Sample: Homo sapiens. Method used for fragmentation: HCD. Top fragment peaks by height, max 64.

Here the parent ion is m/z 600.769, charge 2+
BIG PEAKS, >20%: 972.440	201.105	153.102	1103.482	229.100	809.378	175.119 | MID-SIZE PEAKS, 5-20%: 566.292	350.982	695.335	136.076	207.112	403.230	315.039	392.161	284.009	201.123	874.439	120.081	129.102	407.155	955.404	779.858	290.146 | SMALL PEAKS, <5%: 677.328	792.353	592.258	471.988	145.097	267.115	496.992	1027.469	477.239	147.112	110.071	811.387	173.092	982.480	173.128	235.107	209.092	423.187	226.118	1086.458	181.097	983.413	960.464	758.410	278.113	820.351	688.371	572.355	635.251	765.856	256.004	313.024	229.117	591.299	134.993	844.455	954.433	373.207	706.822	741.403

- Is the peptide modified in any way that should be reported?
  None.

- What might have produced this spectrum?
  PMYNEYLDR, probability 99%

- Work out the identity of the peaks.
  972.440 -> y7, 201.105 -> a2, 1103.482 -> y8, 229.100 -> b2, 809.378 -> y6, 175.119 -> y1, 566.292 -> y4, 695.335 -> y5, 136.076 -> Imm-Y, 403.230 -> y3, 392.161 -> b3, 201.123 -> int(LD-CO), 407.155 -> int(YNE), 290.146 -> y2, 677.328 -> y5-H2O, 792.353 -> y6-NH3, 592.258 -> precursor-NH3²⁺, 1086.458 -> y8-NH3, 278.113 -> int(YN), 635.251 -> b5, 229.117 -> int(LD), 954.433 -> y7-H2O

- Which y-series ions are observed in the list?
  y1, y2, y3, y4, y5, y6, y7 and y8.

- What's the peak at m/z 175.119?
  The signal at m/z 175.119 corresponds to y1, namely the last residue (R), charge 1+.

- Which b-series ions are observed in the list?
  b2, b3 and b5.

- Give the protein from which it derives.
  Golgi to ER traffic protein 4 homolog (GET4, Q7L5D6), residues 270 to 278.